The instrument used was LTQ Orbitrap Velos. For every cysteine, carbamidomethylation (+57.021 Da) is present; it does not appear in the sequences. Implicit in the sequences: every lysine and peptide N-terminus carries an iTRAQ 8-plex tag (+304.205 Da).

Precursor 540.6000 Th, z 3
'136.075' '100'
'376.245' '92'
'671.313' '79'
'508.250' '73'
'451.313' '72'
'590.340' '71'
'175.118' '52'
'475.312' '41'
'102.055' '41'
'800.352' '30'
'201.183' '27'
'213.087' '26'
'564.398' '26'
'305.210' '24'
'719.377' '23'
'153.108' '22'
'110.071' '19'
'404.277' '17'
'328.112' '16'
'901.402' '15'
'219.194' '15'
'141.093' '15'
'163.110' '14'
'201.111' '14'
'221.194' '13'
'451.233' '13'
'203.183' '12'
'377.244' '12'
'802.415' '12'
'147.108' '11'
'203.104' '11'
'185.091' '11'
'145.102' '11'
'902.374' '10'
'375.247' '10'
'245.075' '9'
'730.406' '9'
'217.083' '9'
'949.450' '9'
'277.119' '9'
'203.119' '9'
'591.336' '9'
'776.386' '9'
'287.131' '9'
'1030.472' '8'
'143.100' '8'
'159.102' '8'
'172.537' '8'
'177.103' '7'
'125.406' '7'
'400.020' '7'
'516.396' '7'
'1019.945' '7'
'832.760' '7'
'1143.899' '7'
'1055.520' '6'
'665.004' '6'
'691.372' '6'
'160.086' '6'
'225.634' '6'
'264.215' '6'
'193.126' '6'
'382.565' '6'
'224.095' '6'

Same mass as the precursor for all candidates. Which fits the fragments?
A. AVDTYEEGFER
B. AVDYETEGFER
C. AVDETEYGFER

Option C. Number of matched b and y ions: 8 for A, 7 for B and 12 for C.

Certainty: confident, 99%
Peak labels:
175.12	y1
451.23	y3
508.25	y4
671.31	y5
800.35	y6
901.40	y7
1030.47	y8
376.25	b1
475.31	b2
590.34	b3
719.38	b4
949.45	b6
287.13	y2-NH3
802.42	b5-H2O
217.08	DE-CO internal
245.08	DE internal
277.12	FE internal
102.06	immonium E
136.08	immonium Y
305.21	intact tag
377.24	b1 13C
591.34	b3 13C